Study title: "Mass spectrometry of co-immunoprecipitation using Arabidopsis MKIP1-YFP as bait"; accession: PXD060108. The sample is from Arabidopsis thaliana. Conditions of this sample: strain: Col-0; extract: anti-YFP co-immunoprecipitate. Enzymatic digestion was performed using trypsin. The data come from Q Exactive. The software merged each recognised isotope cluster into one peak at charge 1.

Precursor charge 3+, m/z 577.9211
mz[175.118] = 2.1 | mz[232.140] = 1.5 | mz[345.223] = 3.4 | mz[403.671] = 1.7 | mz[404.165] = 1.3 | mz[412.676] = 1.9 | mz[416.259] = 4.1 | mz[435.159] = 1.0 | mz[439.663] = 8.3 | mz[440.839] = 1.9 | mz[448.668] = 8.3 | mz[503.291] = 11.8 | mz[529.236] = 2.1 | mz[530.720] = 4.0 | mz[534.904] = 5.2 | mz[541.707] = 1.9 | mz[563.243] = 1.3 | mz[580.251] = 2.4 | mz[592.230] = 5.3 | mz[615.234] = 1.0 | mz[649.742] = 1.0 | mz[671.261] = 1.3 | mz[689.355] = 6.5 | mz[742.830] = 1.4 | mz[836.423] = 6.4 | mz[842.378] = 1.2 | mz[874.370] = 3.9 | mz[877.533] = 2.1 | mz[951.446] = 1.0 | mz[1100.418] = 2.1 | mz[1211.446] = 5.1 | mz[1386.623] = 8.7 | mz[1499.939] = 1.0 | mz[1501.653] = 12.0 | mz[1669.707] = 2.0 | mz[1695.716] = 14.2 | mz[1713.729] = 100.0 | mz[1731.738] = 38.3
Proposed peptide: ETDNIVADFGESAIGR with a calcium ion in place of two protons (+37.947 Da) (unlocalised)
Assignment confidence: fairly high
From protein: Alkaline/neutral invertase CINV1 (CINV1, Q9LQF2); Protein positions: 184-199; Taxon: Arabidopsis thaliana
Annotated peaks:
* 1731.74 = p
* 1501.65 = y14
* 503.29 = y5
* 1386.62 = y13
* 689.36 = y7
* 836.42 = y8
* 534.90 = y15+++
* 1211.45 = b11-H2O
* 416.26 = y4
* 530.72 = y10++
* 345.22 = y3
* 580.25 = y11++
* 1100.42 = b10
* 175.12 = y1
* 232.14 = y2